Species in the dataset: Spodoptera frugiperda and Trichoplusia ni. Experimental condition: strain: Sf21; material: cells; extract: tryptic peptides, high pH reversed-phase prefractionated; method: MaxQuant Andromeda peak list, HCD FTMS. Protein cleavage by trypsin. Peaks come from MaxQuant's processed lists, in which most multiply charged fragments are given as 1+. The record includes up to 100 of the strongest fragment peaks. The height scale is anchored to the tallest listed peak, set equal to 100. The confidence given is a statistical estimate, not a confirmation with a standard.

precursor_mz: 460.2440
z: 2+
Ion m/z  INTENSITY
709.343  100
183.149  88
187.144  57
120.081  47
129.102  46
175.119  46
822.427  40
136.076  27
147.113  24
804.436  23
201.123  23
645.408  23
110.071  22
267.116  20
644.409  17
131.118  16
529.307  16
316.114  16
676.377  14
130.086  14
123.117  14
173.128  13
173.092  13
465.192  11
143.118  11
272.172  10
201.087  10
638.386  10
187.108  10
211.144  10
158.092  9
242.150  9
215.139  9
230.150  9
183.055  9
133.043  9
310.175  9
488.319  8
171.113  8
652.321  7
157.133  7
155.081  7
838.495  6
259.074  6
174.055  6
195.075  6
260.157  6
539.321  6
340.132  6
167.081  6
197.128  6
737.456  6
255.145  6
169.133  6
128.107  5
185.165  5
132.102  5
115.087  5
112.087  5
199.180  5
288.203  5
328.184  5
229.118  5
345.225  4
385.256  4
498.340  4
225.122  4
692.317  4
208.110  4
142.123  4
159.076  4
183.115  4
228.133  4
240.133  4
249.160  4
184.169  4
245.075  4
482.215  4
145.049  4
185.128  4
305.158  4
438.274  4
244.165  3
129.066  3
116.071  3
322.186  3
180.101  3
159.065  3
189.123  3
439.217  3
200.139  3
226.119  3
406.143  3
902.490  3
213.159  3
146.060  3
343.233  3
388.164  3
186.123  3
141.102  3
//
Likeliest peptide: PIGGIC[Carbamidomethyl]FR - 99%
Mods: carbamidomethylation on C6
Calculated mass: 918.4746 Da
Share of listed intensity explained: 35%
Cleavages seen: 6 of 7
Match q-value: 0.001
Order not fixed by the main ion series: G4-I5
Peak annotations:
175.119,y1
322.186,y2
482.215,y3
652.321,y5
709.343,y6
822.427,y7
211.144,b2
438.274,b5
158.092,y1-NH3
305.158,y2-NH3
465.192,y3-NH3
692.317,y6-NH3
183.149,a2
228.133,IGG internal
388.164,GGIC[Carbamidomethyl] internal
112.087,imm(R-NH3)
120.081,imm(F)
133.043,imm(C(cam))